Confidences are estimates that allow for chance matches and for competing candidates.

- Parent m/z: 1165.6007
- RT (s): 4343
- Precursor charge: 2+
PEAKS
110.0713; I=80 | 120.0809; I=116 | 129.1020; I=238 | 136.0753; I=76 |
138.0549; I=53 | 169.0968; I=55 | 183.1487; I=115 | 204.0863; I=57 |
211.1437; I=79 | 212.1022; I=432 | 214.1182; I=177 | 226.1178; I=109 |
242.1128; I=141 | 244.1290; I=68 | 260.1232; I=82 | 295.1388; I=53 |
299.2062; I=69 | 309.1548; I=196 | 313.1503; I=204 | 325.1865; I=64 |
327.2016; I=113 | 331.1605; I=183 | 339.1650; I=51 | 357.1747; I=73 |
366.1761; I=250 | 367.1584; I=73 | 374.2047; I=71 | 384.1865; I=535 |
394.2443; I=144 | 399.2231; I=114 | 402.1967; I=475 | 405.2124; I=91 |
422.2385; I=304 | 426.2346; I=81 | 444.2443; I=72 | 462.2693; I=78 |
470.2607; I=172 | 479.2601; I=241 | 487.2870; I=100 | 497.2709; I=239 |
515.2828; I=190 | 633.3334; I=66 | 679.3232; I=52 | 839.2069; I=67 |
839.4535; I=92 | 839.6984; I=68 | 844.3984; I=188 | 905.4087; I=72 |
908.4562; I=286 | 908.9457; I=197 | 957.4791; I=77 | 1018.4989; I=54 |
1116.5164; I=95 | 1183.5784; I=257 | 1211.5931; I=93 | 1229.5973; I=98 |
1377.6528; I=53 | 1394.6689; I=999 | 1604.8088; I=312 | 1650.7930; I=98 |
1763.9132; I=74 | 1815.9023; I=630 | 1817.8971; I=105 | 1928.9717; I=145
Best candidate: STAAALPNPIPNPEIC[Carbamidomethyl]YNKLF, probability 90%
Modifications: carbamidomethylation on C16; Chemical formula: C106H164N26O31S; Precursor error: +3.9 ppm; Explained intensity: 69%; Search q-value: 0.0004; Measured neutral mass: 2329.187 Da; Order not shown by the fragments: S1-A3, P7-N8, P9-I10, P11-N12, P13-E14, C16-F21
Fragment annotation:
  120.0809 F immonium
  136.0753 Y immonium
  183.1487 internal-LP-28
  211.1437 internal-LP
  212.1022 internal-PN
  214.1182 internal-AAA
  226.1178 internal-TAA-18
  242.1128 b3-18
  244.1290 internal-TAA
  260.1232 b3
  309.1548 internal-PNP
  313.1503 b4-18
  325.1865 internal-LPN
  327.2016 internal-AAAL
  331.1605 b4
  374.2047 a5
  384.1865 b5-18
  402.1967 b5
  422.2385 internal-LPNP
  487.2870 a6
  497.2709 b6-18
  515.2828 b6
  633.3334 internal-PNPIPN
  844.3984 y6
  908.4562 y15^2
  957.4791 y7
  1183.5784 y9
  1377.6528 y11-17
  1394.6689 y11
  1604.8088 y13
  1815.9023 y15
  1928.9717 y16

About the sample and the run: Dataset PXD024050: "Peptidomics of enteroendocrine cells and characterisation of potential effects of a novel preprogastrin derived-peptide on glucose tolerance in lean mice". The biological material was derived from Mus musculus. FACS-sorted cells or tissue homogenised in 6 M guanidine HCl, 80% acetonitrile precipitation, HLB µElution SPE, reduction and alkylation; nano-flow LC-MS/MS on Q Exactive Plus, data-dependent acquisition, PEAKS identification. Peptides analyzed as is, no protease digest.